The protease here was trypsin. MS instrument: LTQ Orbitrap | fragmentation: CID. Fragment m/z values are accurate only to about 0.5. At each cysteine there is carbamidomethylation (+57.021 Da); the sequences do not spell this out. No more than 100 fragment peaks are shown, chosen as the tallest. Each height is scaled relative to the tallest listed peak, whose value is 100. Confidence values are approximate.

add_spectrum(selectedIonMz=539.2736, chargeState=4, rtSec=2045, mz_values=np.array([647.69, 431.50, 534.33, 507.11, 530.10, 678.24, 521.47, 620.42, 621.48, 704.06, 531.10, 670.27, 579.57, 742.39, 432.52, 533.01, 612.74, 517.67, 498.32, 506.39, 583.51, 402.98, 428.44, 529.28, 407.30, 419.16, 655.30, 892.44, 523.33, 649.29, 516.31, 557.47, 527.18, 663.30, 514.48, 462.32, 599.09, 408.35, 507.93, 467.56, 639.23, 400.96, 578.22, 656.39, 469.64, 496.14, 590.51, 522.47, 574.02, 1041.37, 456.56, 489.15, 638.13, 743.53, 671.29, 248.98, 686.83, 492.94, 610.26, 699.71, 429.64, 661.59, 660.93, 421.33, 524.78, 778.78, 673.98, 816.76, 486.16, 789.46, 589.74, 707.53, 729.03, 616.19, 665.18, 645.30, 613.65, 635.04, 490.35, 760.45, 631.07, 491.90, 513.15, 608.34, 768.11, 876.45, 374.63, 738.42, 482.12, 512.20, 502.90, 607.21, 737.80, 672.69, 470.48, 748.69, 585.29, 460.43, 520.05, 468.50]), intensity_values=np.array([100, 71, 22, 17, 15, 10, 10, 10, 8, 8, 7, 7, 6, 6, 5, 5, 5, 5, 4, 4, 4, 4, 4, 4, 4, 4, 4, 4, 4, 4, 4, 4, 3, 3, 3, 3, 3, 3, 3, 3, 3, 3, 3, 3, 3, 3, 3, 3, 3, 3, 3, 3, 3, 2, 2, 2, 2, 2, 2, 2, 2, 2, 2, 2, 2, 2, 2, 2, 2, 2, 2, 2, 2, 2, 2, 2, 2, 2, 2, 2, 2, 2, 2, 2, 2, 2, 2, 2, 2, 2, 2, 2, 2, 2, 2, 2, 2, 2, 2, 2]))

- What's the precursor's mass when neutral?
  Subtract 1.00728 from the m/z and multiply the result by 4: 2153.065 Da.

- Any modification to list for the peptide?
  No, none to report.

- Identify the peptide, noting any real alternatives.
  RFDDEHIQHDIKNVPYK
Est. probability: 0.99

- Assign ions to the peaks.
  b10(2+) at 647.69; y7(2+) at 431.50; b4 at 534.33; y11(2+) at 678.24; b8(2+) at 521.47; y5 at 620.42; y3 at 407.30; b3 at 419.16; b5 at 663.30

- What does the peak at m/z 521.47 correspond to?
  m/z 521.47 is labelled b8(2+), which refers to the first 8 residues (RFDDEHIQ), charge 2+.